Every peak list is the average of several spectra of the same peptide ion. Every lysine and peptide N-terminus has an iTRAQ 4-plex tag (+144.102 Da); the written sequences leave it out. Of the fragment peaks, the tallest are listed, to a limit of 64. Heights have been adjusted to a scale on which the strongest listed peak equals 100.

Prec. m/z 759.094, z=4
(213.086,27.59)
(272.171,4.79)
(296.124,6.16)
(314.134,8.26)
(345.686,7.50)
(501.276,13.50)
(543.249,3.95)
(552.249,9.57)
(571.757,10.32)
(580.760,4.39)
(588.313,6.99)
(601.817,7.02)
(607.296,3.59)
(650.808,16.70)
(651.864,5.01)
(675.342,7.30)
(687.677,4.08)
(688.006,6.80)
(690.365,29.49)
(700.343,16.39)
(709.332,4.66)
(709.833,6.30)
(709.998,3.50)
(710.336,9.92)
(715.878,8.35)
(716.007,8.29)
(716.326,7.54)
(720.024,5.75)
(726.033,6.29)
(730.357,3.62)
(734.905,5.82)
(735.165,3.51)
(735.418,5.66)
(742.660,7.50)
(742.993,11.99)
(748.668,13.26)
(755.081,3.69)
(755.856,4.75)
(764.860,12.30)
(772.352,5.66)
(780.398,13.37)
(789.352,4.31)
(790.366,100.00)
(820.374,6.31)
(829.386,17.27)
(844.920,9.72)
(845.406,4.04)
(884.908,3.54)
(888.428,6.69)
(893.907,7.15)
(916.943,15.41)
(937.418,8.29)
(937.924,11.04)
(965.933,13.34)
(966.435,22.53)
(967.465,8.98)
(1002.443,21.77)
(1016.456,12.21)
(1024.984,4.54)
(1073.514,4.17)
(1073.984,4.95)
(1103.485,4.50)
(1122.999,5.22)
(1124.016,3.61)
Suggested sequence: LQDSSDPDTGSEEEVSSRLS(ph)PPHSPR 80% or LQDSSDPDTGSEEEVSS(ph)RLSPPHSPR 10%
Source protein: Rho guanine nucleotide exchange factor 2 (Arhgef2, Q60875)
What each peak is for the first candidate:
272.17  y(2) +PR
690.37  y(6)
345.69  y(6) 2+
607.30  y(10) 2+
650.81  y(11) 2+ +S
700.34  y(12) 2+ +V
764.86  y(13) 2+ +E
829.39  y(14) 2+ +E
893.91  y(15) 2+ +E
937.42  y(16) 2+ +S
965.93  y(17) 2+ +G
1016.46  y(18) 2+ +T
1073.98  y(19) 2+ +D
716.33  y(19) 3+
748.67  y(20) 3+ +P
501.28  b(3) +LQD
588.31  b(4) +S
675.34  b(5) +S
790.37  b(6) +D
1002.44  b(8) +PD
1103.49  b(9) +T
601.82  y(11)-H3PO4 2+
715.88  y(13)-H3PO4 2+
755.86  y(13)-H2O 2+
780.40  y(14)-H3PO4 2+
820.37  y(14)-H2O 2+
844.92  y(15)-H3PO4 2+
884.91  y(15)-H2O 2+
888.43  y(16)-H3PO4 2+
916.94  y(17)-H3PO4 2+
967.47  y(18)-H3PO4 2+
1024.98  y(19)-H3PO4 2+
1073.51  y(20)-H3PO4 2+
772.35  b(6)-H2O
213.09  internal DP
296.12  internal PDT-H2O
314.13  internal PDT
937.92  y(16) 2+ M+1
966.44  y(17) 2+ M+1

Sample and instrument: The sample comes from Mus musculus. Fragmentation technique: HCD.